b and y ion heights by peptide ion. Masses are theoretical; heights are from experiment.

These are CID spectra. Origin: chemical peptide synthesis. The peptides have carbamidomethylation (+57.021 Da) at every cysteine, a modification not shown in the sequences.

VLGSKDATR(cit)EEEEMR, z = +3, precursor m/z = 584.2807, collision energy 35
	175.119; 2 y1
	213.160; 10 b2
	306.159; 3 y2
	435.202; 4 y3
	465.256; 5 b9++
	485.308; 2 b5
	490.211; 4 y7++
	529.777; 6 b10++
	540.735; 2 y8++
	564.245; 26 y4
	576.253; 20 y9++
	594.299; 1 b11++
	658.820; 3 b12++
	671.372; 1 b7
	693.287; 7 y5
	697.814; 2 y11++
	723.341; 2 b13++
	741.330; 2 y12++
	769.841; 100 y13++
	772.420; 3 b8
	788.862; 2 b14++
	822.330; 9 y6
	826.383; 9 y14++

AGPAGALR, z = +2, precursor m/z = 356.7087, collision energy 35
	129.066; 2 b2
	175.119; 6 y1
	226.119; 3 b3
	288.203; 2 y2
	292.679; 100 y6++
	297.156; 16 b4
	321.190; 6 y7++
	416.262; 20 y4
	425.214; 9 b6
	487.299; 4 y5
	538.298; 2 b7
	584.352; 3 y6
	641.373; 3 y7

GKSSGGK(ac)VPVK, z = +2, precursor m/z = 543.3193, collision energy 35
	186.124; 23 b2
	246.181; 2 y2
	273.156; 7 b3
	343.234; 33 y3
	360.188; 7 b4
	363.729; 1 y7++
	372.206; 4 b8++
	417.209; 4 b5
	420.732; 4 b9++
	442.302; 10 y4
	450.761; 13 y9++
	470.267; 9 b10++
	474.231; 2 b6
	514.809; 9 y10++
	612.408; 4 y5
	644.336; 5 b7
	669.429; 10 y6
	726.451; 38 y7
	743.405; 35 b8
	813.483; 41 y8
	840.457; 3 b9
	900.515; 100 y9
	939.526; 20 b10

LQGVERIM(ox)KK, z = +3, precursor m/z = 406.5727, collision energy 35
	242.150; 11 b2
	460.273; 2 y7++
	488.784; 100 y8++
	535.327; 2 y4
	536.303; 1 b9++
	552.813; 17 y9++

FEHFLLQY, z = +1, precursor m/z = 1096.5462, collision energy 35
	414.177; 8 b3
	561.246; 16 b4
	674.330; 47 b5
	683.376; 3 y5
	787.414; 99 b6
	820.435; 21 y6
	915.472; 100 b7

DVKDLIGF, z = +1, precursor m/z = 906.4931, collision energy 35
	343.198; 3 b3
	458.225; 18 b4
	571.309; 31 b5
	684.393; 100 b6
	692.398; 15 y6
	741.414; 38 b7
	791.466; 14 y7

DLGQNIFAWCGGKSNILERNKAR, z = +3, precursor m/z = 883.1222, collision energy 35
	414.198; 1 b4
	528.241; 2 b5
	600.844; 3 y10++
	641.325; 4 b6
	644.395; 1 y5
	693.402; 2 y12++
	721.913; 8 y13++
	788.394; 6 b7
	801.928; 16 y14++
	824.880; 2 b15++
	859.431; 2 b8
	886.522; 1 y7
	894.968; 21 y15++
	930.487; 37 y16++
	1004.021; 100 y17++
	1045.510; 1 b9
	1060.563; 23 y18++
	1117.584; 35 y19++
	1181.614; 4 y20++
	1201.605; 4 b21++
	1210.124; 14 y21++
	1237.124; 2 b22++

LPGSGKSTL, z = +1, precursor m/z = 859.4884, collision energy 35
	355.198; 7 b4
	412.219; 9 b5
	448.277; 10 y4
	505.298; 8 y5
	540.314; 100 b6
	592.330; 17 y6
	627.346; 21 b7
	649.352; 74 y7
	728.394; 62 b8
	746.404; 72 y8